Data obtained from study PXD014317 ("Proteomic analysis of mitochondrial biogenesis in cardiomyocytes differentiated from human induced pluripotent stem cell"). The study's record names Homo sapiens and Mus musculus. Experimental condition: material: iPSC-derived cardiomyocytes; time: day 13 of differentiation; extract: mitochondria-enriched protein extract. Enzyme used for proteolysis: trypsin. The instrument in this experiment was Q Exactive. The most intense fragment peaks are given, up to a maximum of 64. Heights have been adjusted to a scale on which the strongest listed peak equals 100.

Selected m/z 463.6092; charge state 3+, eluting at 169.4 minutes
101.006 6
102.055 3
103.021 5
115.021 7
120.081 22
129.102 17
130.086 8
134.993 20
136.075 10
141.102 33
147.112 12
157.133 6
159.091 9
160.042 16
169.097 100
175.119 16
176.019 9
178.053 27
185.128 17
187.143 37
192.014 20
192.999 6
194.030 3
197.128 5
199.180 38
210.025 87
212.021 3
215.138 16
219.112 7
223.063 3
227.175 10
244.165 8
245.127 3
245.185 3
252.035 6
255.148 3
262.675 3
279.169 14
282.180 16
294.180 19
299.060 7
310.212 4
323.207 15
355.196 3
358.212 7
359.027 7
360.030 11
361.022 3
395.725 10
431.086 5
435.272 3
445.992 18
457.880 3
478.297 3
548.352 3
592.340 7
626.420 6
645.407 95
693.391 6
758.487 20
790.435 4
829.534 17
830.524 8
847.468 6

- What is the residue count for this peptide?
  Length: 13 residues.

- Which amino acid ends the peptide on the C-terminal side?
  Lysine (K)

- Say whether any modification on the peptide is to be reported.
  No, there is none to report.

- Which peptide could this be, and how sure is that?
  IITLTGPTNAIFK
Estimated confidence: confident

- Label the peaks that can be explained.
    120.081 imm. F
  129.102 y1-H2O
  130.086 y1-NH3
  147.112 y1
  199.180 a2
  227.175 b2
  294.180 y2
  310.212 b3-H2O
  395.725 y7++
  478.297 y4
  592.340 y5
  693.391 y6
  847.468 y8

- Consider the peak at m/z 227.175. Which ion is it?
  The peak at m/z 227.175 is assigned to b2, which represents the first 2 residues (II), charge 1+.

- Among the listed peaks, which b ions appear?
  b2.

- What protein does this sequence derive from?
  Poly(rC)-binding protein 1 (PCBP1, Q15365, Homo sapiens), residues 58 to 70.

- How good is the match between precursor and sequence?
  Calculated m/z 463.6098 implies an error of -1.2 ppm.